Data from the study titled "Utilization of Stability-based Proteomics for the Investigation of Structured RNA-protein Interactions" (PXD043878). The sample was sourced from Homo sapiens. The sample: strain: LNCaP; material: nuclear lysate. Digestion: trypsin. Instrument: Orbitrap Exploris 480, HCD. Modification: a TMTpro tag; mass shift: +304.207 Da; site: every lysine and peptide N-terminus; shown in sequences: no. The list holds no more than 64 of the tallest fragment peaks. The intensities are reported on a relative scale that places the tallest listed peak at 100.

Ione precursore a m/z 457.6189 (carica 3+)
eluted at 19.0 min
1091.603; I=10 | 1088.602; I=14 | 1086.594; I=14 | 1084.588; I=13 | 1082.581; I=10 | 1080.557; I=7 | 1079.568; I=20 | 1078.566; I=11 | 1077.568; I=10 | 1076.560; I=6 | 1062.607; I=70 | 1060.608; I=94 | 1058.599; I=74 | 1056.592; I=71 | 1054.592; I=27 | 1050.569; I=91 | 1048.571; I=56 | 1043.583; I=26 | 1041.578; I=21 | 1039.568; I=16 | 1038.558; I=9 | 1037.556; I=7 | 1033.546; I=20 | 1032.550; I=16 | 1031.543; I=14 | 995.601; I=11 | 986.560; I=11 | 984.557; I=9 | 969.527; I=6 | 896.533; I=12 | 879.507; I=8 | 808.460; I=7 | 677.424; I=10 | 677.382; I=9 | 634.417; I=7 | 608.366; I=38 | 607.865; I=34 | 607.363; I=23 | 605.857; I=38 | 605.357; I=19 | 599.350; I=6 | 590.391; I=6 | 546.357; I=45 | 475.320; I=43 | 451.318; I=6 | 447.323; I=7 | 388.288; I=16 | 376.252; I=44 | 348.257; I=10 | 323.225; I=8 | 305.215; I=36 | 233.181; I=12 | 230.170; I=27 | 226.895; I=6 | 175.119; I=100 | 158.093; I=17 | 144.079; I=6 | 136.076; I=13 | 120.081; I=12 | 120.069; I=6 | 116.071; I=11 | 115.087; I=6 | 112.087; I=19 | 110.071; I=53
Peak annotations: [(175.119, "y1"), (896.533, "y5"), (995.601, "y6"), (376.252, "b1"), (475.320, "b2"), (546.357, "b3"), (158.093, "y1-NH3"), (590.391, "y2-NH3"), (677.424, "y3-NH3"), (808.460, "y4-NH3"), (879.507, "y5-NH3"), (348.257, "a1"), (447.323, "a2"), (112.087, "Imm-R-NH3"), (305.215, "cleaved tag")]
Sequence: AVAMSKR
Conf.: probable, 95%
PTMs: only the fixed ones | Molecular formula: C47[13C]14H109N13[15N]4O15S | Theoretical neutral mass: 1369.8361 Da | Explained intensity: 25% | Backbone bonds with an ion: 4 of 6 | Precursor neutral mass: 1369.835 Da